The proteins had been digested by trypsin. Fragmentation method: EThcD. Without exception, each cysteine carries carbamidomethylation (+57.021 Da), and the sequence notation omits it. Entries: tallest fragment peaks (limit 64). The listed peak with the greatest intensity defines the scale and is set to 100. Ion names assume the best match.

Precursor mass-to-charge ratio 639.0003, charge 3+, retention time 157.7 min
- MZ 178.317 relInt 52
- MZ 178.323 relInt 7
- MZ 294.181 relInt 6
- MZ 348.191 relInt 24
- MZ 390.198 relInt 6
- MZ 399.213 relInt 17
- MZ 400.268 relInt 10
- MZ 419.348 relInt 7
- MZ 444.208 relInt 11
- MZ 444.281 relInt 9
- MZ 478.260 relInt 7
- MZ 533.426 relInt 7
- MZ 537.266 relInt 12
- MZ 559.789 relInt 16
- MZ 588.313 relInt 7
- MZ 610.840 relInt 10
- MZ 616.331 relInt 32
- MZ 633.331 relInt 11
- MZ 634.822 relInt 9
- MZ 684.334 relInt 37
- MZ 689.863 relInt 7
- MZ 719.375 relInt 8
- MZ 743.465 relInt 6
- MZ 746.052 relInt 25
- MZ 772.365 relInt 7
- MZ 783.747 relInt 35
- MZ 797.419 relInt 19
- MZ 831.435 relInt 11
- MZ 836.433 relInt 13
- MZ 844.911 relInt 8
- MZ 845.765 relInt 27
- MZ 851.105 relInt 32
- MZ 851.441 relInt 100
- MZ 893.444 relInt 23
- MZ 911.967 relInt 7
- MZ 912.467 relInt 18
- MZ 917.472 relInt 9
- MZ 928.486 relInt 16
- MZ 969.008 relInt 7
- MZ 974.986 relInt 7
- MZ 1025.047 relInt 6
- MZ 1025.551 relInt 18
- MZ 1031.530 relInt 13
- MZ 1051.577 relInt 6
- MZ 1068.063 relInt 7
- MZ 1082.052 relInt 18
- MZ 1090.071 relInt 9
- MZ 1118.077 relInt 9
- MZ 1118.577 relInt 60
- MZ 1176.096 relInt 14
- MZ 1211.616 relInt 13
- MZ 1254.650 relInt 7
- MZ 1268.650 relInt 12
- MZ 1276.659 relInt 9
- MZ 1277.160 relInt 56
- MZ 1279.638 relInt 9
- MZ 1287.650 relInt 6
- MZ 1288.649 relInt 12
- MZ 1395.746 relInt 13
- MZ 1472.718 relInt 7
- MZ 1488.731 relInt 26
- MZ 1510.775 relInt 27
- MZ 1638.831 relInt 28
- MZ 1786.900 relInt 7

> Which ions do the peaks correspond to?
{"294.18": "y2", "399.21": "y6²⁺", "444.28": "c4", "537.27": "y4", "684.33": "y5", "743.47": "c7", "797.42": "y6", "844.91": "y15²⁺", "893.44": "z16²⁺", "1118.58": "b11", "1395.75": "c13", "1472.72": "z13", "1488.73": "y13", "1510.78": "c14", "1638.83": "c15"}

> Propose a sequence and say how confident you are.
LLAESLVDGGYIFDQFK
Reliability: 0.99

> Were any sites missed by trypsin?
No, none.

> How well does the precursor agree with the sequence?
Error in ppm: +0.8 (calculated m/z 638.9998).

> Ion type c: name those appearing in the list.
c4, c7, c13, c14 and c15.